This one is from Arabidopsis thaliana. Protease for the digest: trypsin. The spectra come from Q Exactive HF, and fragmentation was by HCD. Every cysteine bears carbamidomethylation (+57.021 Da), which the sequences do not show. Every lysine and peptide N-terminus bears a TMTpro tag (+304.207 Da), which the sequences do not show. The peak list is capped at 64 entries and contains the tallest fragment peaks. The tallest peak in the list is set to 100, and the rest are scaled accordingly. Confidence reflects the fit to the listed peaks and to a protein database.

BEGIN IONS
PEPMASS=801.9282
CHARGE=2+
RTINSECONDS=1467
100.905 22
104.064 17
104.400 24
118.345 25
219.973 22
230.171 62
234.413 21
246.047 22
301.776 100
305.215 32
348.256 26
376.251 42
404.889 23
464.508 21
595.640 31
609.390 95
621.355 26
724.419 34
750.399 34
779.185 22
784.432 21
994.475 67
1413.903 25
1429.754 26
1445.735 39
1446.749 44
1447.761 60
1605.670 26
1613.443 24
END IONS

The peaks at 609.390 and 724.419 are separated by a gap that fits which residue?
Peak-to-peak difference 115.029; matches aspartate (D), residue mass 115.027.

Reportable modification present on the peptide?
The answer is no.

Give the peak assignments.
609.390 [y3] | 724.419 [y4] | 376.251 [b1] | 621.355 [b4] | 750.399 [b5] | 994.475 [b7] | 348.256 [a1] | 305.215 [tag ion]

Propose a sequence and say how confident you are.
ASSAEEDGTK (0.99)

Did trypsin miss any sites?
Missed cleavages: none.